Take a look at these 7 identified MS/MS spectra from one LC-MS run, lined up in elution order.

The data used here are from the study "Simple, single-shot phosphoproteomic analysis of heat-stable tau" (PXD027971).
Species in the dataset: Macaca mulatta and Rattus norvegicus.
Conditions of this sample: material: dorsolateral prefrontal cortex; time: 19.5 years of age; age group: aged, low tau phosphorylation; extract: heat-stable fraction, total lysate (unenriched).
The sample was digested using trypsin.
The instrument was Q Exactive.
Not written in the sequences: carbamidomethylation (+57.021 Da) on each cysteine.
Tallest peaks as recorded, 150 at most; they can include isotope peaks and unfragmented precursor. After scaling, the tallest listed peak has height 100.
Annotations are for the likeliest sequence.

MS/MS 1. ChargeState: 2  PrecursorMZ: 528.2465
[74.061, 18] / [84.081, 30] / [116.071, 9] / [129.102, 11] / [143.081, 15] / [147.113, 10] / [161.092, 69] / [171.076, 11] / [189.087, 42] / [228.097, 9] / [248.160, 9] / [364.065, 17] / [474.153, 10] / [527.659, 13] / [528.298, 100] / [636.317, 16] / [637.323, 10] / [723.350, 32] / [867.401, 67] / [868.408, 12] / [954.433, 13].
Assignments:
147.113 → y1
248.160 → y2
636.317 → y6
723.350 → y7
867.401 → y9
954.433 → y10
189.087 → b2
129.102 → y1-H2O
171.076 → b2-H2O
228.097 → b3-H2O
74.061 → a1
161.092 → a2
84.081 → immonium K-NH3
637.323 → y6 iso1
868.408 → y9 iso1
Assignment: TSGSSSSDVTK
Conf.: confident, 99%
Also possible: n/a
PTMs: none

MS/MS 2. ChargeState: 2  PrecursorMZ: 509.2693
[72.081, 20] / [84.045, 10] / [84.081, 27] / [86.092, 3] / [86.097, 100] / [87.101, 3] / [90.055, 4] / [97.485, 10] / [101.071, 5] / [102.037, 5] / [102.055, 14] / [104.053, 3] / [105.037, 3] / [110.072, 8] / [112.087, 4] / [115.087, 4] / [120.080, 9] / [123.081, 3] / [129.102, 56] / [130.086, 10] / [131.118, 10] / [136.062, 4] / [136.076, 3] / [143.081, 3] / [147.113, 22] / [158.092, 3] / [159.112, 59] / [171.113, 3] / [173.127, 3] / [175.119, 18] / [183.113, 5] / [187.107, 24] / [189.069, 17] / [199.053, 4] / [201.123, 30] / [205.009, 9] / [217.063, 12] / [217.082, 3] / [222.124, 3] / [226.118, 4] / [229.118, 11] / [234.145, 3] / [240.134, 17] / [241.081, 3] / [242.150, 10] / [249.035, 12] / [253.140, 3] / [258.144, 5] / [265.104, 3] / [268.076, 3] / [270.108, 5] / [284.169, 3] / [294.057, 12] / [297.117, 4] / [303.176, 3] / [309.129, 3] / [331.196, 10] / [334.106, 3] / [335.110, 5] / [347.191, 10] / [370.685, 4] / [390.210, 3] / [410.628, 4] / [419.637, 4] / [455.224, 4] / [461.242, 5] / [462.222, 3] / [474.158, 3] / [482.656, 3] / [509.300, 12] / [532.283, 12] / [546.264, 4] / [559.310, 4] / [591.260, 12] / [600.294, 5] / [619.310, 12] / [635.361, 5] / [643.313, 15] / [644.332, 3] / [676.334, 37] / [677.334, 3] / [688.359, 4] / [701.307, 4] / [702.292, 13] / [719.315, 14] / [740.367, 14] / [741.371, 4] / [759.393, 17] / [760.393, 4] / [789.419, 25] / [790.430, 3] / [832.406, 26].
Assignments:
175.119 → y1
303.176 → y3
390.210 → y4
461.242 → y5
532.283 → y6
619.310 → y7
676.334 → y8
789.419 → y9
229.118 → b2
158.092 → y1-NH3
222.124 → y5-H2O++
102.055 → a1
201.123 → a2
240.134 → internal LGS-H2O
258.144 → internal LGS
72.081 → immonium V
84.045 → immonium E-H2O
86.097 → immonium L/I
112.087 → immonium R-NH3
87.101 → immonium L/I iso1
677.334 → y8 iso1
790.430 → y9 iso1
Assignment: EVLGSAASGAR
Conf.: confident, 99%
Also possible: n/a
PTMs: none
Probable second peptide in the scan: SVLQEDAEK/2 at m/z 509.76, with y1 147.113, b2 187.107, y3 347.191, y5 591.260, y6 719.315, y7 832.406

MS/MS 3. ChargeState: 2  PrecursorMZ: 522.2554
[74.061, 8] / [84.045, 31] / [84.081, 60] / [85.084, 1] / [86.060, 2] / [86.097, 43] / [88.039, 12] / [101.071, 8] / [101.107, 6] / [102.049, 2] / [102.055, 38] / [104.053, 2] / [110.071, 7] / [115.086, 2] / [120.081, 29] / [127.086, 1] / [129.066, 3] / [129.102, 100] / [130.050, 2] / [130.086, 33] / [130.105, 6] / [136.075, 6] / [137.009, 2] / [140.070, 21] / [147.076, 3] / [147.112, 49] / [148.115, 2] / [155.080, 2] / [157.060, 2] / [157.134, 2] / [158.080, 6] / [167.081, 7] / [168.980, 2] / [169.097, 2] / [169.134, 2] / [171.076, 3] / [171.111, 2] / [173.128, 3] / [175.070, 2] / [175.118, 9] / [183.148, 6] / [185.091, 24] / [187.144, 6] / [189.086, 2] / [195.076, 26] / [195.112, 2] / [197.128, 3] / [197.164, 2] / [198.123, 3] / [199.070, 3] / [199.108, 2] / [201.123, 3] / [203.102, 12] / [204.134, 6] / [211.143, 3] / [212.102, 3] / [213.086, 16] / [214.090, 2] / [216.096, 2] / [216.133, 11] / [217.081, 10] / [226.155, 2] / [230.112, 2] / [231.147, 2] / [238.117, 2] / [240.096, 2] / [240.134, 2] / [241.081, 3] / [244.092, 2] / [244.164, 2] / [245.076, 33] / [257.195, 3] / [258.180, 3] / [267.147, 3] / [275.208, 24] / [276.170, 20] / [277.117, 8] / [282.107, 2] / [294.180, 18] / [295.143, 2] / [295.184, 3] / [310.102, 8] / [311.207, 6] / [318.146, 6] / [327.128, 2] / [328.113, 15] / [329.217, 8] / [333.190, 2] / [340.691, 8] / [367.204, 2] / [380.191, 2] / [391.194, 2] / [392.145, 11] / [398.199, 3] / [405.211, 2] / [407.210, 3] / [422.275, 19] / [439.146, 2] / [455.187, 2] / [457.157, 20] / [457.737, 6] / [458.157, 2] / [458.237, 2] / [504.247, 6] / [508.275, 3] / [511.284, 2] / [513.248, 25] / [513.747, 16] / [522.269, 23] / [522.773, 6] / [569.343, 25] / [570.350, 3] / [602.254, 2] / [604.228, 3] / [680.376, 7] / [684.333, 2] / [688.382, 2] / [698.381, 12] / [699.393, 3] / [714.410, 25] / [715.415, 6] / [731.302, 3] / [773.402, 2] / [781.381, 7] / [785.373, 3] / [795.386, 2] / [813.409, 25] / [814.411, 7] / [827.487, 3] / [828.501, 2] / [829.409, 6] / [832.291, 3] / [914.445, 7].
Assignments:
147.112 → y1
275.208 → y2
422.275 → y3
569.343 → y4
698.381 → y5
813.409 → y6
407.210 → y6++
914.445 → y7
457.737 → y7++
129.102 → y1-H2O
130.086 → y1-NH3
257.195 → y2-H2O
258.180 → y2-NH3
680.376 → y5-H2O
340.691 → y5-H2O++
398.199 → y6-H2O++
213.086 → b2-H2O
328.113 → b3-H2O
457.157 → b4-H2O
604.228 → b5-H2O
102.055 → a1
203.102 → a2
513.248 → p-H2O++
392.145 → internal DEF
74.061 → immonium T
84.045 → immonium E-H2O
84.081 → immonium K-NH3
88.039 → immonium D
101.107 → immonium K
120.081 → immonium F
85.084 → immonium K-NH3 iso1
130.105 → y1-H2O iso1
148.115 → y1 iso1
214.090 → b2-H2O iso1
458.157 → b4-H2O iso1
458.237 → y7++ iso1
513.747 → p-H2O++ iso1
570.350 → y4 iso1
814.411 → y6 iso1
Assignment: ETDEFFKK
Conf.: confident, 99%
Also possible: n/a
PTMs: none

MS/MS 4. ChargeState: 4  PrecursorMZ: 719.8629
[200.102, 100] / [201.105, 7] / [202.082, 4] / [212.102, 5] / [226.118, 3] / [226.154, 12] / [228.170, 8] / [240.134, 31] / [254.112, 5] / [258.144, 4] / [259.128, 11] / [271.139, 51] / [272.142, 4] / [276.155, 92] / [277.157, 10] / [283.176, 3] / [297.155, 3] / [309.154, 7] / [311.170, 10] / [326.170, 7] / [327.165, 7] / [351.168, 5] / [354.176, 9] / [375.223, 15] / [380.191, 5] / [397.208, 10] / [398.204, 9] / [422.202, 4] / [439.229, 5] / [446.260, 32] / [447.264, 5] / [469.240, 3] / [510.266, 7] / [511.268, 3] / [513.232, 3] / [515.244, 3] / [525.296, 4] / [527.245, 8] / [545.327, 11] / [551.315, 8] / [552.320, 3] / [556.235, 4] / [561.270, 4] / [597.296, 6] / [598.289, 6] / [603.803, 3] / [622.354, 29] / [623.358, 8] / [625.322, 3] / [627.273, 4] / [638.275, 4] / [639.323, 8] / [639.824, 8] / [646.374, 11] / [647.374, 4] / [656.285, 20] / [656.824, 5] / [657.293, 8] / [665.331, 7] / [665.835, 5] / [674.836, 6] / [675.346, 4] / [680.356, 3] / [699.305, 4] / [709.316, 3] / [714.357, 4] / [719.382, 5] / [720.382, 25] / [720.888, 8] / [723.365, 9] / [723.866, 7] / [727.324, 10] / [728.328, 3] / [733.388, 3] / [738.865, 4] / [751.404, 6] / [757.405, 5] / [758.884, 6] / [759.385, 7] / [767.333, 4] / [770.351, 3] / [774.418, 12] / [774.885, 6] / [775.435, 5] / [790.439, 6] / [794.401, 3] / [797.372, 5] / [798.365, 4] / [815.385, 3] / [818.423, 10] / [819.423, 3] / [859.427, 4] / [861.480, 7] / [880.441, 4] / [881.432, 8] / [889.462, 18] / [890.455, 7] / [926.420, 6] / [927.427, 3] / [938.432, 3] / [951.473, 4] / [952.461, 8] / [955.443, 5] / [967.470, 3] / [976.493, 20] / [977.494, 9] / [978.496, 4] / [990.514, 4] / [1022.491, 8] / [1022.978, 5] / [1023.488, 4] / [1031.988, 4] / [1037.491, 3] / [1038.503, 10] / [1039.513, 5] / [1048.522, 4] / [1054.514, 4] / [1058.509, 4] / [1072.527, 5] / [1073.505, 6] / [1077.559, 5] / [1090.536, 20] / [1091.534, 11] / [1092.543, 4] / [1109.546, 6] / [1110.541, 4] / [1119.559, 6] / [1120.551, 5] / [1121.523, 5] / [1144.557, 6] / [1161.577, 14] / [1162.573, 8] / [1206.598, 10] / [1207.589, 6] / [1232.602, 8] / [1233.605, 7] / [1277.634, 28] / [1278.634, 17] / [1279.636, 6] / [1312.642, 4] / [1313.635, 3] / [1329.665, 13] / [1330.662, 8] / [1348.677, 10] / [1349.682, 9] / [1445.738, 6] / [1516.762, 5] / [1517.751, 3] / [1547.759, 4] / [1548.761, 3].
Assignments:
276.155 → y2
375.223 → y3
446.260 → y4
545.327 → y5
646.374 → y6
889.462 → y8
976.493 → y9
1090.536 → y10
1161.577 → y11
1232.602 → y12
1329.665 → y13
665.331 → y13++
200.102 → b2
271.139 → b3
439.229 → b5
510.266 → b6
597.296 → b7
797.372 → b9
926.420 → b10
738.865 → b15++
1547.759 → b16
258.144 → y2-H2O
259.128 → y2-NH3
757.405 → y7-NH3
1072.527 → y10-H2O
1073.505 → y10-NH3
1312.642 → y13-NH3
656.824 → y13-NH3++
254.112 → b3-NH3
351.168 → b4-NH3
422.202 → b5-NH3
202.082 → internal NS
226.154 → internal PK
228.170 → internal VK
240.134 → internal APA
297.155 → internal QAP
311.170 → internal APAA
326.170 → internal PVE
327.165 → internal PAAS
354.176 → internal PAAN
397.208 → internal PVEA
398.204 → internal PAASA
527.245 → internal PAASAE
551.315 → internal PKPVE
556.235 → internal PAANSD
622.354 → internal PKPVEA
201.105 → b2 iso1
272.142 → b3 iso1
277.157 → y2 iso1
447.264 → y4 iso1
511.268 → b6 iso1
552.320 → internal PKPVE iso1
623.358 → internal PKPVEA iso1
647.374 → y6 iso1
665.835 → y13++ iso1
927.427 → b10 iso1
977.494 → y9 iso1
978.496 → y9 iso2
1091.534 → y10 iso1
1092.543 → y10 iso2
1162.573 → y11 iso1
1233.605 → y12 iso1
1313.635 → y13-NH3 iso1
1330.662 → y13 iso1
1548.761 → b16 iso1
Assignment: AQAPAASAEEPKPVEAPAANSDQTVAVKE
Conf.: confident, 99%
Also possible: n/a
PTMs: none

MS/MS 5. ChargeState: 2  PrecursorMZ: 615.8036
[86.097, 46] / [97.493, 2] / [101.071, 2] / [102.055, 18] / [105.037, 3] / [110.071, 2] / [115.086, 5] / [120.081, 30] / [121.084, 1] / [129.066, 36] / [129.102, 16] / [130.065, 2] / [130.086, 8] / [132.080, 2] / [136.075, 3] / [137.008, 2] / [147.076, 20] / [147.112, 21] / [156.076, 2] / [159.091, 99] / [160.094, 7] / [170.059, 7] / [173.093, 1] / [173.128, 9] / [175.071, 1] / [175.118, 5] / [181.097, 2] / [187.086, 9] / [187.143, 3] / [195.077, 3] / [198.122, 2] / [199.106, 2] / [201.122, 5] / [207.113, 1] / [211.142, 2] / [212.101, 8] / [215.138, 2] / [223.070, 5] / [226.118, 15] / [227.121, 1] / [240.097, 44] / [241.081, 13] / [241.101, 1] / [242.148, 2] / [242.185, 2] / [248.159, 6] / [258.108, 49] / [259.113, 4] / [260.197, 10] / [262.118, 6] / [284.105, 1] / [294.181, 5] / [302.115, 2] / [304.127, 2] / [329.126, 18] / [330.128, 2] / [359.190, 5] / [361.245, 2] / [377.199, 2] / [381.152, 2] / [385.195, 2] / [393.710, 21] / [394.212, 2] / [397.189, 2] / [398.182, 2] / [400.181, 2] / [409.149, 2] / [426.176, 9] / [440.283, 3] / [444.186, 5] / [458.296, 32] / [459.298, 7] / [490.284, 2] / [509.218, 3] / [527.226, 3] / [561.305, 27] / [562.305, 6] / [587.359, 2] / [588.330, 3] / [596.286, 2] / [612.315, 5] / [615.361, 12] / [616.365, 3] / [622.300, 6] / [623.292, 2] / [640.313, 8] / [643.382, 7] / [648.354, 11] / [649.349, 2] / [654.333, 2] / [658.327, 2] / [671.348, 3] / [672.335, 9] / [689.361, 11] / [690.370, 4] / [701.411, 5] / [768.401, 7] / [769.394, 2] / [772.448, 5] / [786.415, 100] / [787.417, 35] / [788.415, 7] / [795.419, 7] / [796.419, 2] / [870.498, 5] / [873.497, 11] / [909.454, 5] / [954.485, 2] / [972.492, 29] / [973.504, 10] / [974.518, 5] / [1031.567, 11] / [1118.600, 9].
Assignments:
147.112 → y1
248.159 → y2
377.199 → y3
490.284 → y4
648.354 → y6
795.419 → y7
909.454 → y8
175.071 → b2
129.102 → y1-H2O
130.086 → y1-NH3
359.190 → y3-H2O
304.127 → b3-H2O
147.076 → a2
86.097 → immonium L/I
102.055 → immonium E
120.081 → immonium F
121.084 → immonium F iso1
796.419 → y7 iso1
Assignment: SSFNFGTIETK
Conf.: confident, 99%
Also possible: n/a
PTMs: none
Protein match: Nuclear pore complex protein Nup153 (NUP153, F6V9A5)
Species: Macaca mulatta
Probable second peptide in the scan: ISGTTALQEALK/2 at m/z 616.35, with b2 201.122, y2 260.197, y5 588.330, y6 701.411, y7 772.448, y8 873.497, b10 972.492, y10 1031.567, y11 1118.600

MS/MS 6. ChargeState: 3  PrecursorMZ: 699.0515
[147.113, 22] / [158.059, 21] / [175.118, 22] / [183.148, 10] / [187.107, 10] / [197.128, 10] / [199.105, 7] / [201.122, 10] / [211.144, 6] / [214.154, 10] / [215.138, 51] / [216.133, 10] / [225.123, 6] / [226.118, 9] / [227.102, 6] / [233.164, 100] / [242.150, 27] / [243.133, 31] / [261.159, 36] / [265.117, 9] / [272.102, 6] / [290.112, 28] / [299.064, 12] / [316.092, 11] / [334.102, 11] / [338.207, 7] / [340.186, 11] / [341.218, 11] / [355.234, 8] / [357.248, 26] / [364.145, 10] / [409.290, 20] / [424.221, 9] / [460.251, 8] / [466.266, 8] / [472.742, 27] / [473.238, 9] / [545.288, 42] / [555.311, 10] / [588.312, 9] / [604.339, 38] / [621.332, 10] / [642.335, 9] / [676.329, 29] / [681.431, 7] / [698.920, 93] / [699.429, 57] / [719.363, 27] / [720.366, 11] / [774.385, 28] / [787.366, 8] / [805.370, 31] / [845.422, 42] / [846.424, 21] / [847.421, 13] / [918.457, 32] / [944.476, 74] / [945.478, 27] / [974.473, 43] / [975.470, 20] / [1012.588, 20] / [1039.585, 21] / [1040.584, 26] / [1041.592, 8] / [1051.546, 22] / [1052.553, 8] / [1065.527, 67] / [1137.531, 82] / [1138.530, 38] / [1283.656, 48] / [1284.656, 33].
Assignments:
175.118 → y1
604.339 → y6
719.363 → y7
944.476 → y9
472.742 → y9++
1283.656 → y12
642.335 → y12++
243.133 → b2
225.123 → b2-H2O
338.207 → b3-H2O
466.266 → b4-H2O
215.138 → a2
340.186 → internal PEL
355.234 → internal LLQ
720.366 → y7 iso1
945.478 → y9 iso1
1284.656 → y12 iso1
Assignment: ELLQLSKPELPQDGTGTLR
Conf.: fairly confident, 90%
Also possible: n/a
PTMs: none
Probable second peptide in the scan: FIYEAWQGVER/2 at m/z 699.34, with b2 261.159, b3 424.221, y4 460.251, y5 588.312, y6 774.385, y7 845.422, y9 1137.531

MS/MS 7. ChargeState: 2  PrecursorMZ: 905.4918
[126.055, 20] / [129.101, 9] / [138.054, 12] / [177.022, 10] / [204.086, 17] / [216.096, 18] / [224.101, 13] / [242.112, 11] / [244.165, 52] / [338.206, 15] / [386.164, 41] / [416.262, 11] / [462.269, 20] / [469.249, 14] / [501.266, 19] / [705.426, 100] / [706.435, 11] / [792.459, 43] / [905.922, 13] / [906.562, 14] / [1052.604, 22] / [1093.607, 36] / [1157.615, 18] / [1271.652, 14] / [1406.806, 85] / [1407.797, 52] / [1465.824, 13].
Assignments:
244.165 → y2
705.426 → y7
792.459 → y8
1052.604 → y10
1406.806 → y14
216.096 → b2
129.101 → y1-H2O
386.164 → b4-H2O
224.101 → internal PGS-H2O
242.112 → internal PGS
462.269 → internal PPAPV
706.435 → y7 iso1
Assignment: QSSTPGSLFLSPPAPVPK
Conf.: fairly confident, 90%
Also possible: n/a
PTMs: none
Protein match: non-specific serine/threonine protein kinase (WNK1, I0FUC0)
Species: Macaca mulatta